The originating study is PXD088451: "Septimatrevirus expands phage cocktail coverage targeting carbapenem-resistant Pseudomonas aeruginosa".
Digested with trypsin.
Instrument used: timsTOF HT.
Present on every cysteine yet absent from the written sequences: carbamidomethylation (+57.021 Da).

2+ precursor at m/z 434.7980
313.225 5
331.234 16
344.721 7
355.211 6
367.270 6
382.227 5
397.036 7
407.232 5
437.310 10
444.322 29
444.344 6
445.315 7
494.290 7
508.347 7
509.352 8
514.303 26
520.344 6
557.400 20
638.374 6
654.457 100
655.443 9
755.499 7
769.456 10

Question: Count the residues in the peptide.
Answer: Residues: 8.

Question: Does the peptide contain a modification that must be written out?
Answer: No, there is none to report.

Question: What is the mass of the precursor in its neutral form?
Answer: Using (m/z − 1.00728) × 2, the mass is 867.581 Da.

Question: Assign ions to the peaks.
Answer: y(3)-H2O (313.225) | y(3) (331.234) | int(PIIL) (437.310) | y(4) (444.322) | int(PIILA) (508.347) | b(5)-H2O (520.344) | y(5) (557.400) | y(6) (654.457) | y(7) (755.499)

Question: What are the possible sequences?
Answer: ITPIILAK (confidence 0.99)

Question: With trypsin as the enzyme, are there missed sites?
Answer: Missed sites: 0.

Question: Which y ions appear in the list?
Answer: y3, y4, y5, y6 and y7.